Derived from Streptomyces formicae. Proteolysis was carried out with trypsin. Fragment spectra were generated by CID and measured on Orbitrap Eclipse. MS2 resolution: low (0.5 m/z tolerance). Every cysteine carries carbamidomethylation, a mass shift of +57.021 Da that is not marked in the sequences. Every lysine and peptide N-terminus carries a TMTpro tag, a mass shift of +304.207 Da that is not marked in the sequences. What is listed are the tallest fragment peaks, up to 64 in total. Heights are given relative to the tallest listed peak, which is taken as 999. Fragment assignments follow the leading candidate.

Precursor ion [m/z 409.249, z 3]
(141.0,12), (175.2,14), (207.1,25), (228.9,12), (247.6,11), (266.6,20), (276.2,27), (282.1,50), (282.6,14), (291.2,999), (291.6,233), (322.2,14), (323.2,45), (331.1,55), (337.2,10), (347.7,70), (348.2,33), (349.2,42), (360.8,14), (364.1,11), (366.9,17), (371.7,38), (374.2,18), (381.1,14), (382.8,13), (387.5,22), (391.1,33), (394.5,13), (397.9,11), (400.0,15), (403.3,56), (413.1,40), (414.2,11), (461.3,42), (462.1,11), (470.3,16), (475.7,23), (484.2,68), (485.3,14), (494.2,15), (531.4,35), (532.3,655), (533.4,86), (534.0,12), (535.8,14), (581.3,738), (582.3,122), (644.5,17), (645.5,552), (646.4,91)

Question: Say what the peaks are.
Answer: y2 +TR 276.2, y3 +H 413.1, y3^2 207.1, y4 +A 484.2, y5 +P 581.3, y5^2 291.2, y6^2 +L 347.7, b2 +VG 461.3, b3 +A 532.3, b4 +L 645.5, b4^2 323.2, b5^2 +P 371.7, b7^2 +AH 475.7, y5-18^2 282.1, y3 isotope 414.2, y4 isotope 485.3, b3 isotope 533.4, y5 isotope 582.3, b4 isotope 646.4

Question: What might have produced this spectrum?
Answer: VGALPAHTR
Estimated probability: 99%
Alternatives: -